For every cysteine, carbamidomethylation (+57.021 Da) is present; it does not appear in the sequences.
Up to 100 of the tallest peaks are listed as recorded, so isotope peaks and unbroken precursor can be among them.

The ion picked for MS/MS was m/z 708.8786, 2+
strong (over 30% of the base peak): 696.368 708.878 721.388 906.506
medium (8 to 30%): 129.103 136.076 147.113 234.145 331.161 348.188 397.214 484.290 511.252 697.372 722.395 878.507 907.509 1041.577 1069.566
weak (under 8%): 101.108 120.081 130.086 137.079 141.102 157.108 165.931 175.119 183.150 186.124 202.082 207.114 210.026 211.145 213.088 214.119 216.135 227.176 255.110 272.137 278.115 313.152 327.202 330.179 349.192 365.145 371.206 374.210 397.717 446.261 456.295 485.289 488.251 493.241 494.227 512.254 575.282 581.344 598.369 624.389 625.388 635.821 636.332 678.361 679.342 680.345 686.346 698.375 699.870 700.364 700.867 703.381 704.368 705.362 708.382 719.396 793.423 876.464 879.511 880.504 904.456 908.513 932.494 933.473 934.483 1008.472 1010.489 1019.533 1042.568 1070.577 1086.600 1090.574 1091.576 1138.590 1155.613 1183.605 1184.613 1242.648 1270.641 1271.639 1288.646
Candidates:
* RDVLPDPLYNSK, 99%
Modifications: none; Chemical formula: C63H101N17O20; Calculated mass: 1415.7409 Da; Precursor error: +1.2 ppm; Share of listed intensity explained: 88%; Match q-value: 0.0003; Protein: Small ribosomal subunit protein uS7 (rpsG, A0A0D7XKA8); Protein's organism: Bacillus amyloliquefaciens
Annotated peaks: 147.11 -> y1, 234.15 -> y2, 348.19 -> y3, 511.25 -> y4, 721.39 -> y6, 933.47 -> y8, 272.14 -> b2, 371.21 -> b3, 484.29 -> b4, 581.34 -> b5, 696.37 -> b6, 793.42 -> b7, 397.21 -> b7²⁺, 906.51 -> b8, 1069.57 -> b9, 1183.61 -> b10, 1270.64 -> b11, 635.82 -> b11²⁺, 129.10 -> y1-H2O, 130.09 -> y1-NH3, 216.14 -> y2-H2O, 330.18 -> y3-H2O, 331.16 -> y3-NH3, 493.24 -> y4-H2O, 494.23 -> y4-NH3, 703.38 -> y6-H2O, 704.37 -> y6-NH3, 1242.65 -> y11-H2O, 255.11 -> b2-NH3, 678.36 -> b6-H2O, 679.34 -> b6-NH3, 456.30 -> a4, 878.51 -> a8, 1041.58 -> a9, 1155.61 -> a10, 699.87 -> parent-H2O²⁺, 700.36 -> parent-NH3²⁺, 708.88 -> parent²⁺, 183.15 -> internal LP-CO, 202.08 -> internal NS, 211.15 -> internal LP, 213.09 -> internal PD, 278.12 -> internal YN, 365.15 -> internal YNS, 374.21 -> internal PLY, 488.25 -> internal PLYN, 575.28 -> internal PLYNS, 101.11 -> imm K, 136.08 -> imm Y, 137.08 -> imm Y iso1, 349.19 -> y3 iso1, 397.72 -> b7²⁺ iso1, 485.29 -> b4 iso1, 512.25 -> y4 iso1, 680.35 -> b6-NH3 iso1, 697.37 -> b6 iso1, 698.38 -> b6 iso2, 700.87 -> parent-NH3²⁺ iso1, 722.40 -> y6 iso1, 879.51 -> a8 iso1, 907.51 -> b8 iso1, 908.51 -> b8 iso2, 934.48 -> y8 iso1, 1070.58 -> b9 iso1, 1184.61 -> b10 iso1, 1271.64 -> b11 iso1

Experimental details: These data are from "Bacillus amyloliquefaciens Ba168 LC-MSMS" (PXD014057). This sample is of Bacillus amyloliquefaciens origin. Shotgun proteomic profiling of the secreted proteins of the biocontrol strain Bacillus amyloliquefaciens Ba168 to identify antimicrobial proteins active against apple blue mold (Penicillium expansum). A single culture supernatant protein sample was analysed; no comparative groups. The sample: strain: Ba168 (CGMCC 6462); material: culture supernatant proteins; medium: inorganic nitrogen medium (glucose, ammonium sulfate); time: 72 h; extract: ammonium sulfate precipitate, tryptic digest. Peptides were produced with trypsin as the protease. The instrument used was Q Exactive.